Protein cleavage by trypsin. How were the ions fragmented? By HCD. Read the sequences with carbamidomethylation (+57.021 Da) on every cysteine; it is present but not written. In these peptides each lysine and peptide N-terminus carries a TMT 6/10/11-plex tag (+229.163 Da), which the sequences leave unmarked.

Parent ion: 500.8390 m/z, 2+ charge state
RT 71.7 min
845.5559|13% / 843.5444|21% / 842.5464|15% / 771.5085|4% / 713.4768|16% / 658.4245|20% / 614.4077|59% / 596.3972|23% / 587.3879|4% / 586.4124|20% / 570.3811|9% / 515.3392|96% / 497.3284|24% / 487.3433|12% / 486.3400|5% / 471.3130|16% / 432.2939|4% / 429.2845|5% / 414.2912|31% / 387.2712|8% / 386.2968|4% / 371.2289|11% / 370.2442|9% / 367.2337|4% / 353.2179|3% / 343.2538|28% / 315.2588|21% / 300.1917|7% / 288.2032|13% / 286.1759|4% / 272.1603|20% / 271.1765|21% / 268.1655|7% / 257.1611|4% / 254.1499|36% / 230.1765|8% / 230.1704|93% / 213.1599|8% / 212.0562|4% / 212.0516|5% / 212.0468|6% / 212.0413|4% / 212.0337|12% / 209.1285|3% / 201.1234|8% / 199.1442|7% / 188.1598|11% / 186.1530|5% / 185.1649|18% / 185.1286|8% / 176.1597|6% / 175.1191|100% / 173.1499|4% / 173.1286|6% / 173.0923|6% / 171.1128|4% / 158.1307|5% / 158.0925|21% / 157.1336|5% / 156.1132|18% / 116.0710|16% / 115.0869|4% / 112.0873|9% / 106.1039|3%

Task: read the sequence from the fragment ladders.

A precursor at m/z 500.8390 with charge 2+ means a neutral mass of 999.663 Da.

y ladder from the C-terminus, baseline water + proton = 19.018:
y1 175.1191: +156.1013 = R
y2 288.2032: +113.0841 = L/I
y3 387.2712: +99.0680 = V
y4 486.3400: +99.0688 = V
y5 587.3879: +101.0479 = T
y6 658.4245: +71.0366 = A
What is left from the last y ion to MH+: 342.25 = L/I with the terminal +229.16

The b ladder begins at 1.007 (a proton) and is read from the N-terminus:
b1 343.2538: +342.2465 = L/I with the terminal +229.16
b2 414.2912: +71.0374 = A
b3 515.3392: +101.0480 = T
b4 614.4077: +99.0685 = V
b5 713.4768: +99.0691 = V
Taking water and the last b ion from MH+ leaves 269.18 = a gap that could be L/I + R

Peptide: IATVVIR | calculated mass: 999.664 Da. Telling L from I takes more than these masses.

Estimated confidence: 0.99
Marked peaks:
m/z 175.12: y1
m/z 515.34: b3
m/z 230.17: intact tag
m/z 614.41: b4
m/z 254.15: internal ATV-18
m/z 414.29: b2
m/z 343.25: b1
m/z 497.33: b3-18
m/z 596.40: b4-18
m/z 158.09: y1-17
m/z 315.26: a1
m/z 271.18: y2-17
m/z 658.42: y6
m/z 272.16: internal ATV
m/z 586.41: a4
m/z 185.16: internal VI-28
m/z 713.48: b5
m/z 288.20: y2
m/z 487.34: a3
m/z 371.23: internal ATVV
m/z 370.24: y3-17
m/z 112.09: immonium R-17
m/z 201.12: internal TV
m/z 213.16: internal VI
m/z 387.27: y3
m/z 300.19: internal TVV
m/z 199.14: internal VV
m/z 173.09: internal AT
m/z 173.13: internal TV-28
m/z 486.34: y4
m/z 587.39: y5
m/z 386.30: a2